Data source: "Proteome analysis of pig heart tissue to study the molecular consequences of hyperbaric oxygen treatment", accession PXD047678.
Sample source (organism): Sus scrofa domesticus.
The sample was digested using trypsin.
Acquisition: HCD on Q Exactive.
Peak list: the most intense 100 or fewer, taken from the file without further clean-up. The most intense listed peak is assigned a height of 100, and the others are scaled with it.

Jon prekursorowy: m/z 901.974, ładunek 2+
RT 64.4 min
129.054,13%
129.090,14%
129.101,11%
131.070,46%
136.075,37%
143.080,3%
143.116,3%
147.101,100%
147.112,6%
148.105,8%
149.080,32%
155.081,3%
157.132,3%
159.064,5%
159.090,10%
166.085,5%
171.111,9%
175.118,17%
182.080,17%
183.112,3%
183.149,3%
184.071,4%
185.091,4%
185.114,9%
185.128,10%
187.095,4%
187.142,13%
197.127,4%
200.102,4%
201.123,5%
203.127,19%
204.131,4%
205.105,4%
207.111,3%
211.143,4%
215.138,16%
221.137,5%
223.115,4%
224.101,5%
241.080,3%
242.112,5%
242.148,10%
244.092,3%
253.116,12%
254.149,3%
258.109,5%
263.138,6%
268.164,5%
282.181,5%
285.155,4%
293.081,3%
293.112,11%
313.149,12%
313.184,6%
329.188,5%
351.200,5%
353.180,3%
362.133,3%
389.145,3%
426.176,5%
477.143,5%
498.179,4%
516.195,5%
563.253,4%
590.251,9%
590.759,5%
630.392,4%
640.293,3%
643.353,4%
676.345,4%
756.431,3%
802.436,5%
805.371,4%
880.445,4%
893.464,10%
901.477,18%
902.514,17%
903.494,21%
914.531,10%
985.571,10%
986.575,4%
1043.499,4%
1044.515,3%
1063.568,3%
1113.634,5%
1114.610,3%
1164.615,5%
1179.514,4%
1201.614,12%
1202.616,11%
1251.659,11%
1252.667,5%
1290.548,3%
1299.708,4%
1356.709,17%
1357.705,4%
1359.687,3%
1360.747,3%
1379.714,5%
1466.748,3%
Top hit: ISVM[Oxidation]GGEQAANVLATVAR
Reliability: 0.90
Next best: -
Mods: oxidation on M4
Monoisotopic mass: 1801.9356 Da
Explained intensity: 11%
Protein: Methylcrotonoyl-CoA carboxylase beta chain, mitochondrial (MCCC2, A0A0B8S051)
Position in protein: 470-487
Interpreted peaks:
y1	175.118
y14	1356.709
y10	985.571
prec-NH3++	893.464
y9	914.531
y11	1113.634
b2	201.123
b3-H2O	282.181
y14 M+1	1357.705
y10 M+1	986.575
y6	630.392
y13	1299.708
b2-H2O	183.112